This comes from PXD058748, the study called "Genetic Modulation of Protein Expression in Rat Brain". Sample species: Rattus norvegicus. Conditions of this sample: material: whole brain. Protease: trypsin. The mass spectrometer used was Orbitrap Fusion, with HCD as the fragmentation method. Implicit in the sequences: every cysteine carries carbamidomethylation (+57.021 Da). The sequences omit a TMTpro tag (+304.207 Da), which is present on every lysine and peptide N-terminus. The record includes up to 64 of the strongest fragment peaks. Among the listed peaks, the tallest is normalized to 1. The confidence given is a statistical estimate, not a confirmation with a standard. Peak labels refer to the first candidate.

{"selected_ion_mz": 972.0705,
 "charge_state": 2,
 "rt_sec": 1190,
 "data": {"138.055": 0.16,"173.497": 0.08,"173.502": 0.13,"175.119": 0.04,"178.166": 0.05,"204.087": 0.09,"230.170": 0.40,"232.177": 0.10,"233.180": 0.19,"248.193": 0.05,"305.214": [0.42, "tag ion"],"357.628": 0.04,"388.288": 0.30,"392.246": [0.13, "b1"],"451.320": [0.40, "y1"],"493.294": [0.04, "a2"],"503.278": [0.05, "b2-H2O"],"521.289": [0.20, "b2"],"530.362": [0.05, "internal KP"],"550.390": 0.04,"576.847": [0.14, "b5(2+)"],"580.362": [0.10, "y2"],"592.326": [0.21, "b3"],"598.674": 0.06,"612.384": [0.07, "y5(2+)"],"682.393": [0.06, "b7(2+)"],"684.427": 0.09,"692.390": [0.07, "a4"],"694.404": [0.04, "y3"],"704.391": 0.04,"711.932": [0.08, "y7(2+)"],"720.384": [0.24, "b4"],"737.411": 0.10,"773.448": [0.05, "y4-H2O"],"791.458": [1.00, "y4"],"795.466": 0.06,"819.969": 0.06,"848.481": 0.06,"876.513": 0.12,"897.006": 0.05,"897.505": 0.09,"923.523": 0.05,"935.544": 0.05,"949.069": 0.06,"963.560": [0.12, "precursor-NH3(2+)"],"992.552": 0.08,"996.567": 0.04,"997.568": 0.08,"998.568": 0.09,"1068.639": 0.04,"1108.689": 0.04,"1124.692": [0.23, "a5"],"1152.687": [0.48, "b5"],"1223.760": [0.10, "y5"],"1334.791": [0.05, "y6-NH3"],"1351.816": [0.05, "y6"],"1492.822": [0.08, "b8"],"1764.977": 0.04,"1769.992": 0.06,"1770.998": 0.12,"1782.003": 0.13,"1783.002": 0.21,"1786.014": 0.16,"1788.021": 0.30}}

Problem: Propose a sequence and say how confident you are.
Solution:
- SEAQKPNEK (0.99)